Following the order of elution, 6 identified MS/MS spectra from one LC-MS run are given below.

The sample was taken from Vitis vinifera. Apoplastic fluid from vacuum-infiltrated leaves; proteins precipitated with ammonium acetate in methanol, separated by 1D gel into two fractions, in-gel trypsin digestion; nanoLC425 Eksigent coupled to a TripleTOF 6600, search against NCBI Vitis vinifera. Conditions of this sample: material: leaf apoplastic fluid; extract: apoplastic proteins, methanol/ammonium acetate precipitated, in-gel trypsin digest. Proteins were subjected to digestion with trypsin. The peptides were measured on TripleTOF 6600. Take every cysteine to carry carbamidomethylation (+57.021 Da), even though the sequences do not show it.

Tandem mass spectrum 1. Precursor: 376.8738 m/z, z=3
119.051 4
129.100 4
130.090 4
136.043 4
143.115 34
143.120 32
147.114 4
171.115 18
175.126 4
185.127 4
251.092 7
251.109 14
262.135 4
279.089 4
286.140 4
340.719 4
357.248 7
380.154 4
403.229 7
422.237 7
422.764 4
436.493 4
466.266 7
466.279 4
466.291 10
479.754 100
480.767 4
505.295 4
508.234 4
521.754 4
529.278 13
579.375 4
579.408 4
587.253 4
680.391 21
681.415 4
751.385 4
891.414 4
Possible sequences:
1) AVDYTLYKR [99%]
Mods: none
Chemical formula: C52H81N13O15
Explained intensity: 56%
Cleavages seen: 6 of 8
Stretches of unproven order: Y7-R9
Ion assignments:
119.051 4 ?
129.100 4 ?
130.090 4 ?
136.043 4 ?
143.115 34 ?
143.120 32 a2
147.114 4 ?
171.115 18 b2
175.126 4 ?
185.127 4 ?
251.092 7 ?
251.109 14 ?
262.135 4 ?
279.089 4 ?
286.140 4 b3
340.719 4 y5(2+)
357.248 7 ?
380.154 4 ?
403.229 7 ?
422.237 7 y6(2+)
422.764 4 ?
436.493 4 ?
466.266 7 ?
466.279 4 y3
466.291 10 ?
479.754 100 y7(2+)
480.767 4 ?
505.295 4 ?
508.234 4 ?
521.754 4 ?
529.278 13 y8(2+)
579.375 4 y4
579.408 4 ?
587.253 4 ?
680.391 21 y5
681.415 4 ?
751.385 4 ?
891.414 4 ?

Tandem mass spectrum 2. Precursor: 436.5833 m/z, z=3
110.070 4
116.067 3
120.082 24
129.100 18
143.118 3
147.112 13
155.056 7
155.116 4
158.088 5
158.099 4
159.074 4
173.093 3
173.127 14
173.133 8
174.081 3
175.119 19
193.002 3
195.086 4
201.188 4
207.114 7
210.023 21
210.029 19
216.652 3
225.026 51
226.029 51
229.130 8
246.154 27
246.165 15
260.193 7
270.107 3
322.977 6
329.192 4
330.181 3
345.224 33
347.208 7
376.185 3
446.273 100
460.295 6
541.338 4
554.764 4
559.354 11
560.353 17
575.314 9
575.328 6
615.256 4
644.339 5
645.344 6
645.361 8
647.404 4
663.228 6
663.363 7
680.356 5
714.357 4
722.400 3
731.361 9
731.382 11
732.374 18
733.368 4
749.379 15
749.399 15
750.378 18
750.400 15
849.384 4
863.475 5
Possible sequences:
1) KAFIDSSITVAR [99%]
Mods: none
Chemical formula: C58H98N16O18
Explained intensity: 40%
Cleavages seen: 8 of 11
Stretches of unproven order: K1-F3
Ion assignments:
110.070 4 ?
116.067 3 ?
120.082 24 F immonium
129.100 18 ?
143.118 3 ?
147.112 13 ?
155.056 7 ?
155.116 4 ?
158.088 5 y1-17
158.099 4 ?
159.074 4 ?
173.093 3 ?
173.127 14 ?
173.133 8 ?
174.081 3 ?
175.119 19 y1
193.002 3 ?
195.086 4 ?
201.188 4 ?
207.114 7 ?
210.023 21 ?
210.029 19 ?
216.652 3 ?
225.026 51 ?
226.029 51 ?
229.130 8 y2-17
246.154 27 y2
246.165 15 ?
260.193 7 ?
270.107 3 ?
322.977 6 ?
329.192 4 b3-18
330.181 3 b3-17
345.224 33 y3
347.208 7 b3
376.185 3 int(FID)
446.273 100 y4
460.295 6 b4
541.338 4 y5-18
554.764 4 ?
559.354 11 y5
560.353 17 ?
575.314 9 b5
575.328 6 ?
615.256 4 ?
644.339 5 b6-18
645.344 6 ?
645.361 8 ?
647.404 4 ?
663.228 6 ?
663.363 7 ?
680.356 5 ?
714.357 4 ?
722.400 3 ?
731.361 9 ?
731.382 11 b7-18
732.374 18 ?
733.368 4 ?
749.379 15 b7
749.399 15 ?
750.378 18 ?
750.400 15 ?
849.384 4 ?
863.475 5 ?

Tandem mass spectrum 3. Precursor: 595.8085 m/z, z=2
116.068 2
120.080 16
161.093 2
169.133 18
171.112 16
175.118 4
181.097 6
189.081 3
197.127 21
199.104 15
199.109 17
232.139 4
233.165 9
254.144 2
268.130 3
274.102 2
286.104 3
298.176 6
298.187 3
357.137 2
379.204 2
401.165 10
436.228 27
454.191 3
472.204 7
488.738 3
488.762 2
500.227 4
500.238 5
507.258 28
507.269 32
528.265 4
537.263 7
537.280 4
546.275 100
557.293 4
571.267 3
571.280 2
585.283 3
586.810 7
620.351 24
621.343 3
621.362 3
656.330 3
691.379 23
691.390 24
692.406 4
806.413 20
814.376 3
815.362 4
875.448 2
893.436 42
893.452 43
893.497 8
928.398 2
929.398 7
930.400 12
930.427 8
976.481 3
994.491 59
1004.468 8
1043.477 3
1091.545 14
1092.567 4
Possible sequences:
1) VPTSDALAGFGR [90%]
Mods: none
Chemical formula: C52H83N15O17
Explained intensity: 68%
Cleavages seen: 11 of 11
Organism: Vitis vinifera
Stretches of unproven order: none
Ion assignments:
116.068 2 ?
120.080 16 F immonium
161.093 2 ?
169.133 18 a2
171.112 16 int(PT-28)
175.118 4 y1
181.097 6 int(PT-18)
189.081 3 ?
197.127 21 b2
199.104 15 ?
199.109 17 int(PT)
232.139 4 y2
233.165 9 ?
254.144 2 ?
268.130 3 ?
274.102 2 int(SDA)
286.104 3 ?
298.176 6 b3
298.187 3 ?
357.137 2 ?
379.204 2 y3
401.165 10 int(PTSD)
436.228 27 y4
454.191 3 ?
472.204 7 int(PTSDA)
488.738 3 y10-18(2+)
488.762 2 ?
500.227 4 ?
500.238 5 b5
507.258 28 ?
507.269 32 y5
528.265 4 ?
537.263 7 ?
537.280 4 ?
546.275 100 y11(2+)
557.293 4 ?
571.267 3 b6
571.280 2 ?
585.283 3 int(PTSDAL)
586.810 7 parent-18(2+)
620.351 24 y6
621.343 3 ?
621.362 3 y6 M+1
656.330 3 ?
691.379 23 ?
691.390 24 y7
692.406 4 ?
806.413 20 y8
814.376 3 ?
815.362 4 ?
875.448 2 ?
893.436 42 ?
893.452 43 y9
893.497 8 ?
928.398 2 ?
929.398 7 ?
930.400 12 ?
930.427 8 ?
976.481 3 y10-18
994.491 59 y10
1004.468 8 ?
1043.477 3 ?
1091.545 14 y11
1092.567 4 ?

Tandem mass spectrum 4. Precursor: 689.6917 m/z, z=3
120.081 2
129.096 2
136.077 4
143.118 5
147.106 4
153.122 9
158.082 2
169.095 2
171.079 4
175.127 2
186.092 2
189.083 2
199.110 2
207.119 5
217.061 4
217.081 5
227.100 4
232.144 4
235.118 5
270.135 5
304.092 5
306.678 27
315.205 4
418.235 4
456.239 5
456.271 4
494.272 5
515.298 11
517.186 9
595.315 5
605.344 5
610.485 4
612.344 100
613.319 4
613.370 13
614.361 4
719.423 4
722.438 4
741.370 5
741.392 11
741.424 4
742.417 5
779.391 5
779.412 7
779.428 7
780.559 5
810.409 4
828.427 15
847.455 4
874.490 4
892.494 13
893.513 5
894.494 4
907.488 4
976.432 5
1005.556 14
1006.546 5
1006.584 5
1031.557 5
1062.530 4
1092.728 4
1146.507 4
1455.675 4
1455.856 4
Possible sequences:
1) VSTPHSLGILSM(ox)SEPPSVGR [90%]
Mods: oxidation on M12
Chemical formula: C88H147N25O30S
Explained intensity: 60%
Cleavages seen: 9 of 19
Stretches of unproven order: V1-G8, S11-M12, S17-V18, G19-R20
Ion assignments:
120.081 2 ?
129.096 2 ?
136.077 4 ?
143.118 5 ?
147.106 4 ?
153.122 9 ?
158.082 2 ?
169.095 2 b2-18
171.079 4 ?
175.127 2 ?
186.092 2 ?
189.083 2 ?
199.110 2 int(TP)
207.119 5 ?
217.061 4 ?
217.081 5 int(SE)
227.100 4 int(EP)
232.144 4 y2
235.118 5 int(PH)
270.135 5 b3-18
304.092 5 ?
306.678 27 y6(2+)
315.205 4 ?
418.235 4 y4
456.239 5 ?
456.271 4 ?
494.272 5 b10-18(2+)
515.298 11 y5
517.186 9 ?
595.315 5 y6-17
605.344 5 int(PHSLGI)
610.485 4 ?
612.344 100 y6
613.319 4 ?
613.370 13 ?
614.361 4 ?
719.423 4 ?
722.438 4 ?
741.370 5 ?
741.392 11 y7
741.424 4 ?
742.417 5 ?
779.391 5 ?
779.412 7 b8
779.428 7 ?
780.559 5 ?
810.409 4 y8-18
828.427 15 y8
847.455 4 ?
874.490 4 b9-18
892.494 13 b9
893.513 5 ?
894.494 4 ?
907.488 4 ?
976.432 5 ?
1005.556 14 b10
1006.546 5 b10 M+1
1006.584 5 ?
1031.557 5 ?
1062.530 4 y10
1092.728 4 ?
1146.507 4 ?
1455.675 4 b14
1455.856 4 ?

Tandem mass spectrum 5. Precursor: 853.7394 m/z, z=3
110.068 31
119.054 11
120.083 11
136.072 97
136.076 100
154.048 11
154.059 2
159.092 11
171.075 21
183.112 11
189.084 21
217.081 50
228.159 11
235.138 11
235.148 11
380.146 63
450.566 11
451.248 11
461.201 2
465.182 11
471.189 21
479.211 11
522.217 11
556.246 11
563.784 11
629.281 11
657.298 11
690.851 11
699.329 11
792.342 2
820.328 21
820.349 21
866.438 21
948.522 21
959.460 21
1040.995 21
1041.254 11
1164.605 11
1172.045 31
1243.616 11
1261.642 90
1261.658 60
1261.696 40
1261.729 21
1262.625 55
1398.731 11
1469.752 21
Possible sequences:
1) SEYVYWDFAHPSEATNVIFAGR [90%]
Mods: none
Chemical formula: C119H163N29O35
Explained intensity: 50%
Cleavages seen: 10 of 21
Stretches of unproven order: S1-E2, D7-F8, S12-E13, A14-R22
Ion assignments:
110.068 31 H immonium
119.054 11 ?
120.083 11 F immonium
136.072 97 ?
136.076 100 Y immonium
154.048 11 ?
154.059 2 ?
159.092 11 W immonium
171.075 21 ?
183.112 11 ?
189.084 21 a2
217.081 50 b2
228.159 11 ?
235.138 11 ?
235.148 11 ?
380.146 63 b3
450.566 11 ?
451.248 11 ?
461.201 2 b4-18
465.182 11 int(YWD)
471.189 21 ?
479.211 11 b4
522.217 11 ?
556.246 11 ?
563.784 11 ?
629.281 11 ?
657.298 11 ?
690.851 11 y13-18(2+)
699.329 11 ?
792.342 2 ?
820.328 21 ?
820.349 21 ?
866.438 21 y16(2+)
948.522 21 y9
959.460 21 y17(2+)
1040.995 21 y18(2+)
1041.254 11 ?
1164.605 11 y11
1172.045 31 y20(2+)
1243.616 11 y12-18
1261.642 90 ?
1261.658 60 y12
1261.696 40 ?
1261.729 21 ?
1262.625 55 ?
1398.731 11 y13
1469.752 21 y14

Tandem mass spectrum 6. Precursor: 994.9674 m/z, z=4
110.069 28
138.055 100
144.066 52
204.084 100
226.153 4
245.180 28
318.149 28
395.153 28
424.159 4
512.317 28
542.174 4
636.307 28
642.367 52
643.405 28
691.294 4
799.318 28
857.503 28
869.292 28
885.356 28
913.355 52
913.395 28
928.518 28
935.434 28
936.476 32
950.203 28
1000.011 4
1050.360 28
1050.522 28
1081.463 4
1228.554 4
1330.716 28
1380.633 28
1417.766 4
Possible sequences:
1) ATYHYYNPAQNGWDLNAVSAYCSTWDASKPLAWR [90%]
Mods: only the fixed ones
Chemical formula: C181H250N48O53S
Explained intensity: 30%
Cleavages seen: 9 of 33
Stretches of unproven order: A1-Y6, P8-A9, Q10-G12, W13-C22, T24-D26, S28-K29, P30-R34
Ion assignments:
110.069 28 H immonium
138.055 100 ?
144.066 52 ?
204.084 100 ?
226.153 4 ?
245.180 28 ?
318.149 28 b3-18
395.153 28 ?
424.159 4 ?
512.317 28 ?
542.174 4 ?
636.307 28 ?
642.367 52 y5
643.405 28 ?
691.294 4 ?
799.318 28 b6
857.503 28 y7
869.292 28 ?
885.356 28 ?
913.355 52 ?
913.395 28 b7
928.518 28 y8
935.434 28 ?
936.476 32 ?
950.203 28 ?
1000.011 4 ?
1050.360 28 ?
1050.522 28 ?
1081.463 4 b9
1228.554 4 ?
1330.716 28 y11
1380.633 28 b12
1417.766 4 y12